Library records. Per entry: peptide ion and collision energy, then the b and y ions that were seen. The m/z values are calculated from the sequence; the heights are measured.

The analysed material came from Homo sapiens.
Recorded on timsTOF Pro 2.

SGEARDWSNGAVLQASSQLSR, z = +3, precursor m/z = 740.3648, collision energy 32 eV
339.182	464	y6++
495.272	714	y9++
502.215	880	b9++
530.726	904	b10++
544.807	488	y10++
566.244	654	b11++
608.836	309	y12++
615.779	321	b12++
616.269	488	b6
736.350	250	b14++
922.930	452	b18++
979.472	547	b19++
989.537	797	y9
1003.423	297	b9
1038.017	285	y19++
1060.444	428	b10
1088.606	999	y10
1131.481	761	b11
1159.643	523	y11
1216.664	131	y12
1230.550	666	b12

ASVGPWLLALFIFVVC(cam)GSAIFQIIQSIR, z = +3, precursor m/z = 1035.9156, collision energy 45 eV
258.145	172	b3
375.235	930	y3
412.219	895	b5
429.264	861	y7++
503.294	999	y4
616.378	500	y5
711.382	207	b7
729.462	500	y6
824.466	362	b8
857.520	775	y7
895.504	448	b9
1004.589	517	y8
1008.588	172	b10
1117.673	431	y9
1155.656	775	b11
1188.710	396	y10
1254.724	172	y22++
1268.740	930	b12
1275.742	620	y11
1332.763	396	y12
1492.794	172	y13

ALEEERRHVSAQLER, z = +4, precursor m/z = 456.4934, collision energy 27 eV
304.162	439	y2
417.246	999	y3
442.733	609	b7++
443.214	573	b4
470.254	512	y8++
545.304	256	y4
548.305	268	y9++
604.313	646	b10++
616.341	426	y5
626.355	938	y10++
639.831	390	b11++
703.373	268	y6
802.442	134	y7

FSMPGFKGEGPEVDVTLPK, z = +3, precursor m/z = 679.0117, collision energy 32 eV
235.108	304	b2
244.166	920	y2
279.186	578	y5++
357.250	441	y3
458.297	147	y4
499.282	284	y9++
520.222	411	b5
527.793	274	y10++
557.366	323	y5
672.393	598	y6
684.872	764	y13++
758.406	353	y14++
771.461	353	y7
786.917	245	y15++
835.443	999	y16++
900.964	245	y17++
944.480	617	y18++
981.450	215	b9
997.556	225	y9
1038.471	568	b10
1054.578	98	y10
1240.642	480	y12
1368.737	225	y13

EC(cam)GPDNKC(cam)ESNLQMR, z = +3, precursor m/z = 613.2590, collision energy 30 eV
347.102	999	b3
434.218	716	y3
519.229	350	y8++
547.302	599	y4
559.182	916	b5
583.276	866	y9++
661.345	350	y5
748.377	599	y6
774.848	833	y13++
877.420	466	y7
1037.450	682	y8
1177.425	716	b10

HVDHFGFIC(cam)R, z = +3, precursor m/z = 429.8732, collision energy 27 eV
175.119	235	y1
237.135	175	b2
245.114	49	b4++
335.150	191	y2
347.159	53	b6++
352.162	276	b3
448.234	223	y3
468.729	122	y7++
489.220	435	b4
526.243	126	y8++
557.250	89	b9++
595.302	406	y4
636.289	305	b5
652.324	999	y5
693.310	45	b6
799.392	179	y6
840.379	85	b7

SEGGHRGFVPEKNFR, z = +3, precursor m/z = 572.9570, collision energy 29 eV
395.714	912	y6++
414.691	379	b8++
436.230	153	y3
464.225	321	b9++
564.325	663	y4
577.273	87	b11++
624.285	481	b6
641.320	197	b12++
681.306	204	b7
693.368	569	y5
750.895	591	y13++
790.421	999	y6
815.416	649	y14++
828.375	241	b8
889.489	255	y7
927.443	299	b9
1093.579	73	y9
1153.538	445	b11

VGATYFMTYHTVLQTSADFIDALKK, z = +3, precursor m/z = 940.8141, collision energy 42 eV
275.208	405	y2
329.182	145	b4
388.292	869	y3
459.329	999	y4
492.245	145	b5
574.356	319	y5
586.266	376	b10++
639.314	565	b6
668.859	391	y12++
686.324	449	b12++
687.440	188	y6
742.866	854	b13++
774.935	304	y14++
806.895	362	b14++
825.459	174	y15++
834.508	159	y7
857.419	492	b15++
900.935	652	b16++
936.453	333	b17++
949.535	536	y8
975.520	637	y17++
993.967	565	b18++
1020.572	709	y9
1026.044	376	y18++
1091.564	608	y19++
1107.604	405	y10
1165.099	145	y20++
1208.652	159	y11
1246.630	840	y21++
1272.572	174	b11
1297.154	159	y22++
1336.711	304	y12
1361.183	145	y24++
1371.640	348	b12
1449.795	145	y13
1484.724	203	b13